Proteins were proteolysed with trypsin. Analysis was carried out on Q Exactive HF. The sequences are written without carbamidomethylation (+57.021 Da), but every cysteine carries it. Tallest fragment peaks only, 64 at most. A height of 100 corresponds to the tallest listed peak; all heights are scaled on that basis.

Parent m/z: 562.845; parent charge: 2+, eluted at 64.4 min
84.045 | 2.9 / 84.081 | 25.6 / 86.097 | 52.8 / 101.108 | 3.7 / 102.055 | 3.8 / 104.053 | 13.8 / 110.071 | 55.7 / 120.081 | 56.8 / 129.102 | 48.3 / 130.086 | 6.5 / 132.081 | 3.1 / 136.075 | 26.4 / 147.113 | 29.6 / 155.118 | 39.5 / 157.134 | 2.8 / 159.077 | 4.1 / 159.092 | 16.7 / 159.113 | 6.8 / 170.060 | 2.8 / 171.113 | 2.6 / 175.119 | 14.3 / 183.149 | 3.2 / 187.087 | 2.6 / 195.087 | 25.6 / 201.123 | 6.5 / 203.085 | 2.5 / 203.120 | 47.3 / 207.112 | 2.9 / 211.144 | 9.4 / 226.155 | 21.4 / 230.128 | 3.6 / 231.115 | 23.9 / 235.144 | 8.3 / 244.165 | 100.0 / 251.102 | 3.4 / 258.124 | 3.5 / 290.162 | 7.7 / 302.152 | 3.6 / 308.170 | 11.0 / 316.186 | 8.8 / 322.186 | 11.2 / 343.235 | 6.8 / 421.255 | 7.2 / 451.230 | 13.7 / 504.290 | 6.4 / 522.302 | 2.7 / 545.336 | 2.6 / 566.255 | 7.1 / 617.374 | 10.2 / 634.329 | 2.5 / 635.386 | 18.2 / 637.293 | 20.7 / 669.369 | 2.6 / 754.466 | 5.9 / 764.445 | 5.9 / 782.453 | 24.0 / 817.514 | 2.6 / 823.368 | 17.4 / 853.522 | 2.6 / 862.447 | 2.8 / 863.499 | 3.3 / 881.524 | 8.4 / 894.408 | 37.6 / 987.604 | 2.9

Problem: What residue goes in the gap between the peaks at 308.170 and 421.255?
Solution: The distance between the peaks is 113.085, which fits the residue mass of leucine or isoleucine (L/I), 113.084.

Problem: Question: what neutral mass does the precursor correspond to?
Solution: By the relation M = (m/z − 1.00728) × 2, M is 1123.675 Da.

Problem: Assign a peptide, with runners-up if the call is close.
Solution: HGILTLFVPK
Match confidence: confident

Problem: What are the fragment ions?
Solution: 84.081 (immonium K-NH3), 86.097 (immonium L/I), 101.108 (immonium K), 110.071 (immonium H), 120.081 (immonium F), 129.102 (y1-H2O), 130.086 (y1-NH3), 147.113 (y1), 171.113 (internal GI), 195.087 (b2), 226.155 (y2-H2O), 244.165 (y2), 290.162 (b3-H2O), 308.170 (b3), 343.235 (y3), 421.255 (b4), 504.290 (b5-H2O), 522.302 (b5), 617.374 (b6-H2O), 635.386 (b6), 764.445 (b7-H2O), 782.453 (b7), 817.514 (y7), 853.522 (a8), 881.524 (b8)

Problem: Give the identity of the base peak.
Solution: m/z 244.165 is labelled y2, which refers to the last 2 residues (PK), charge 1+.

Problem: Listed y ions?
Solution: y1, y2, y3 and y7.